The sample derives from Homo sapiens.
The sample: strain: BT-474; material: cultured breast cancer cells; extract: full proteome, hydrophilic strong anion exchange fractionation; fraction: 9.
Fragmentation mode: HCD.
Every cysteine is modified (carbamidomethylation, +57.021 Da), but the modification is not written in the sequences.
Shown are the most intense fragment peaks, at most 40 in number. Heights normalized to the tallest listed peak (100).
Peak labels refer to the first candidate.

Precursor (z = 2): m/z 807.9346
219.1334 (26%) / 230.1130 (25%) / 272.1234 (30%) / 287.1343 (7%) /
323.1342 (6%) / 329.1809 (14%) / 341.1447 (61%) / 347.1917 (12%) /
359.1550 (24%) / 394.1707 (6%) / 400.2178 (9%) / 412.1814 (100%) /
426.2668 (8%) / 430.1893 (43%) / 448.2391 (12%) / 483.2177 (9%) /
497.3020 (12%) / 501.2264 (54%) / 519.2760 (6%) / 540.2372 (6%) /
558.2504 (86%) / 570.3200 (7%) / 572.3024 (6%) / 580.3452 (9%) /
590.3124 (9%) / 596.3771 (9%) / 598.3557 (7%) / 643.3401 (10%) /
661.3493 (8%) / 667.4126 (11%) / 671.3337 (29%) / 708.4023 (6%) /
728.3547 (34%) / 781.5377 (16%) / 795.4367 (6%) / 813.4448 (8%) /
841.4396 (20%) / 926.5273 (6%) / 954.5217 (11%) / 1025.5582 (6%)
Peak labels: 219.13 (y2) | 347.19 (y3) | 448.24 (y4) | 519.28 (y5) | 590.31 (y6) | 661.35 (y7) | 272.12 (b2) | 359.16 (b3) | 430.19 (b4) | 501.23 (b5) | 558.25 (b6) | 671.33 (b7) | 728.35 (b8) | 841.44 (b9) | 954.52 (b10) | 1025.56 (b11) | 329.18 (y3-H2O) | 572.30 (y6-H2O) | 643.34 (y7-H2O) | 926.53 (y10-H2O) | 341.14 (b3-H2O) | 412.18 (b4-H2O) | 483.22 (b5-H2O) | 540.24 (b6-H2O) | 813.44 (a9) | 230.11 (TQ internal) | 287.13 (SAAG internal)
Matches:
#1 (carb)-DLSAAGIGLLAAATQSL - 99%
Explained intensity: 86% | Protein match: Matrin-3 (MATR3, P43243) | Precursor neutral mass: 1613.855 Da | Residues whose order the peaks leave open: D1-L2, S16-L17